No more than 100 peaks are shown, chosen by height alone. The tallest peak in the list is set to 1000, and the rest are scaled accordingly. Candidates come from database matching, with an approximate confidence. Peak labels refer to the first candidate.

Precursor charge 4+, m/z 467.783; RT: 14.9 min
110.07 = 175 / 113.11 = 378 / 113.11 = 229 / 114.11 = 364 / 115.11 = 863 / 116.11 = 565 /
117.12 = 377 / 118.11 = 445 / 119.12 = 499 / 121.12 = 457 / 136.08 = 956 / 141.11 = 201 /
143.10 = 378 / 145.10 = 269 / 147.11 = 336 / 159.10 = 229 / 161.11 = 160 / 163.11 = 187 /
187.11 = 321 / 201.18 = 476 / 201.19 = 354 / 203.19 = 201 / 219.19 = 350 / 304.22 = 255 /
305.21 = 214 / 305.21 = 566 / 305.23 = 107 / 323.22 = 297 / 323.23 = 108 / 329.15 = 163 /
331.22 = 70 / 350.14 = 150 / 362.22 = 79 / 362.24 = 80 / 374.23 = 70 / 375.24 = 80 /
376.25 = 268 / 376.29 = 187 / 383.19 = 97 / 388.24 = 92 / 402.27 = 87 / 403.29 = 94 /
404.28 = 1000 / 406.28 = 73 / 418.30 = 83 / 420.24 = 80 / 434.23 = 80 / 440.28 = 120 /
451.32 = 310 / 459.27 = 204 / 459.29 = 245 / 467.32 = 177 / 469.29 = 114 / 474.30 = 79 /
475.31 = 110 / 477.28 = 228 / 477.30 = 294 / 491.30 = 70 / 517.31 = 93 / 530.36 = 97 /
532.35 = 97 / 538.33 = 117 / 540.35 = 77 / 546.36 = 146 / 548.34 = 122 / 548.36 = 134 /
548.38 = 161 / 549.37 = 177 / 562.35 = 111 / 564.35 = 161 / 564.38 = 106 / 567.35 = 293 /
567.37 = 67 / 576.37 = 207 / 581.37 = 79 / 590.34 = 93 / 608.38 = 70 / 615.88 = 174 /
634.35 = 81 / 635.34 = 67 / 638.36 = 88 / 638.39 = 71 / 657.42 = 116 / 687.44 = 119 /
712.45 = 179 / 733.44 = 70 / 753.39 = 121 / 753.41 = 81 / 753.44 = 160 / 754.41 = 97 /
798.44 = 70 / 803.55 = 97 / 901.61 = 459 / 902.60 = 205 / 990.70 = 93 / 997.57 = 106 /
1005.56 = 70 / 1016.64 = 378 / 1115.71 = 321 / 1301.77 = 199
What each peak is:
ion	m/z
y1	451.32
y2	548.36
y4	803.55
y4++	402.27
y6	1016.64
y7	1115.71
y8++	615.88
y9	1301.77
b1	404.28
b2	567.35
b3	638.39
b4	753.41
y2-H2O	530.36
y3-NH3	687.44
a1	376.29
internal DVN	329.15
internal YAD	350.14
internal NVVR	469.29
Imm-Y	136.08
intact tag	305.21
tag reporter	113.11
tag reporter	113.11
tag reporter	114.11
tag reporter	115.11
tag reporter	116.11
tag reporter	117.12
tag reporter	118.11
tag reporter	119.12
Rank 1: [+304.2054]-VYADVNVVRPK[+304.2054]
Match confidence: 99%
Chemical formula: C71[13C]14H142N22[15N]2O22; Calculated mass: 1867.1141 Da; Share of listed intensity explained: 44%; Cleavages seen: 8 of 10; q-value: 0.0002; Neutral mass: 1867.103 Da

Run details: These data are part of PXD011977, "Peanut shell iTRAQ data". Organism of origin: Arachis hypogaea. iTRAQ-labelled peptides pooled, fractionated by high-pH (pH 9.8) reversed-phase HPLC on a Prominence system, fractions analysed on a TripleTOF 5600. Sample conditions: run type: fraction series; material: shell; extract: high-pH reversed-phase peptide fraction; itraq channels: mixed treatment conditions. Peptides were generated by digestion with trypsin. Acquisition was done on TripleTOF 5600.